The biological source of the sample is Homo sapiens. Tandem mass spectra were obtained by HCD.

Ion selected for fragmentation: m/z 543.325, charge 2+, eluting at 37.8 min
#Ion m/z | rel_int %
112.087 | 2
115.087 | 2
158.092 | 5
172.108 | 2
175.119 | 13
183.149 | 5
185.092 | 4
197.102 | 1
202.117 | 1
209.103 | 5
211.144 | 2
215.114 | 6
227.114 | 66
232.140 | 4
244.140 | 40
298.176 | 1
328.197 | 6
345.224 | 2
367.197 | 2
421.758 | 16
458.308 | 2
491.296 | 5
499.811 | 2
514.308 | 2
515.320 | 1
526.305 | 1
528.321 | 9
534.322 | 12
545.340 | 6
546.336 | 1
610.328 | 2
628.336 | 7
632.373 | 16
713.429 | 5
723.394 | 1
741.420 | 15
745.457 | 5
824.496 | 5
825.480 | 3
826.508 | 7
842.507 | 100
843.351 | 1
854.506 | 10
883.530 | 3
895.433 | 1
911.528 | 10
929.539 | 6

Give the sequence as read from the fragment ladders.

The precursor sits at m/z 543.325 with charge 2+, so the neutral mass is 1084.635 Da.

y series, read from the C-terminus, beginning at water plus a proton (19.018):
y1 175.119: +156.101 = R
y2 232.140: +57.021 = G
y3 345.224: +113.084 = L/I
y4 458.308: +113.084 = L/I
y5 545.340: +87.032 = S
y6 632.373: +87.033 = S
y7 745.457: +113.084 = L/I
y8 842.507: +97.050 = P
From the end of the y ladder to the whole peptide (MH+): 243.14 = a gap, perhaps D + K, or R + S

b ions in order from the N-terminus, measured from a proton (1.007):
b2 244.140: +243.133 = a gap, perhaps D + K, or R + S
b 628.336: +384.196 = an unread stretch
b 741.420: +113.084 = L/I
b 854.506: +113.086 = L/I
b 911.528: +57.022 = G
Between the last b ion and the whole peptide (MH+ - H2O): 156.10 = R

These steps get as far as [243.133 Da]PLSSLLGR, leaving the gaps open. Leu and Ile weigh the same, so both are written L.

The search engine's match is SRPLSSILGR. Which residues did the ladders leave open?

SR weighs 243.133, for the gap of 243.133.
The peptide's calculated mass is 1084.635 Da.

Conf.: 99%
Fragment assignments: y1 (175.119); y2 (232.140); y3 (345.224); y4 (458.308); y5 (545.340); y6 (632.373); y7 (745.457); y8 (842.507); y8++ (421.758); y9++ (499.811); b2 (244.140); b6 (628.336); b7 (741.420); b8 (854.506); b9 (911.528); y1-NH3 (158.092); y2-NH3 (215.114); y3-NH3 (328.197); y8-H2O (824.496); y8-NH3 (825.480); y9-NH3++ (491.296); b2-NH3 (227.114); b6-H2O (610.328); a7 (713.429); a8 (826.508); a9 (883.530); precursor-H2O++ (534.322); internal PL-CO (183.149); internal PL (211.144); internal PLS (298.176); immonium R-NH3 (112.087)